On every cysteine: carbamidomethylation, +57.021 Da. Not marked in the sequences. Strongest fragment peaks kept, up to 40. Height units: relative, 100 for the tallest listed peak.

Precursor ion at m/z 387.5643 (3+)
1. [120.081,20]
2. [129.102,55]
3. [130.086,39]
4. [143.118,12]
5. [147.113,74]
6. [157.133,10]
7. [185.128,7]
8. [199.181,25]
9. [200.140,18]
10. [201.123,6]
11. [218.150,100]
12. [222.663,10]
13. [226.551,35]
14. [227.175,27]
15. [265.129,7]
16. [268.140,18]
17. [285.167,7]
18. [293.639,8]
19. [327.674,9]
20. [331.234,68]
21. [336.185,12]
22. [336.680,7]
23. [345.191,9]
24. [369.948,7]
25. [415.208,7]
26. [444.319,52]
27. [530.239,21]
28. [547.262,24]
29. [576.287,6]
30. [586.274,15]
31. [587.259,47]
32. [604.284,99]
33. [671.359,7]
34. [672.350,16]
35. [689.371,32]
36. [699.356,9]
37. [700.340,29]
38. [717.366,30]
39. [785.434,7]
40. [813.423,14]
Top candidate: QRFDGIILAK (confidence 99%)
Calculated mass: 1159.6713 Da
Explained intensity: 88%
Cleavages seen: 7 of 9
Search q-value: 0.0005
Measured neutral mass: 1159.671 Da
What each peak is: y1 (147.113); y2 (218.150); y3 (331.234); y4 (444.319); y4 2+ (222.663); b2 (285.167); b4 (547.262); b5 (604.284); b6 (717.366); y1-H2O (129.102); y1-NH3 (130.086); y2-H2O (200.140); y2-NH3 (201.123); b2-NH3 (268.140); b3-NH3 (415.208); b4-NH3 (530.239); b4-H2O 2+ (265.129); b5-H2O (586.274); b5-NH3 (587.259); b5-H2O 2+ (293.639); b6-H2O (699.356); b6-NH3 (700.340); b7-NH3 (813.423); a5 (576.287); a6 (689.371); LA-CO internal (157.133); LA internal (185.128); II-CO internal (199.181); II internal (227.175); imm. F (120.081)

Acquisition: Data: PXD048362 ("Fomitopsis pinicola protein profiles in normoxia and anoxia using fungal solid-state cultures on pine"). Sample: Fomitopsis pinicola. Proteolysis: trypsin. The instrument used was Orbitrap Exploris 480.